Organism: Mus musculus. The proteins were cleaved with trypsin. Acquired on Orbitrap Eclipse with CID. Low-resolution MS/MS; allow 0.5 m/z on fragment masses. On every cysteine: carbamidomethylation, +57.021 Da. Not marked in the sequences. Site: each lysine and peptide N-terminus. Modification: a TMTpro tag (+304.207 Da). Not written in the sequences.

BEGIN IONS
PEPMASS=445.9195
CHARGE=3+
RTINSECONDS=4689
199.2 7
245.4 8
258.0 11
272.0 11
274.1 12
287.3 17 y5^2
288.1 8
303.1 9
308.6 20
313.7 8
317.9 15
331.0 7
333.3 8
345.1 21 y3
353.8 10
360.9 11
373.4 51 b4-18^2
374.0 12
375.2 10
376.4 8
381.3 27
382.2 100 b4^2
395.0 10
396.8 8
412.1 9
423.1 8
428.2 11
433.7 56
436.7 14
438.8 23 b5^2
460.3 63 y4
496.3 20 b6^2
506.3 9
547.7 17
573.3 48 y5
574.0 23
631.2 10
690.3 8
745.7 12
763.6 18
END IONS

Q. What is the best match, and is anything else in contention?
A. LESELDGLR
Estimated confidence: 99%

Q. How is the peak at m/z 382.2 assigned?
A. The identity of the m/z 382.2 peak is b4^2: the first 4 residues (LESE), charge 2+.

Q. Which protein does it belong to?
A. 3-hydroxyanthranilate 3,4-dioxygenase (Haao, Q78JT3), residues 109 to 117.

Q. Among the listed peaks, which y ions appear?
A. y3, y4 and y5.

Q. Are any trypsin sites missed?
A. There are none.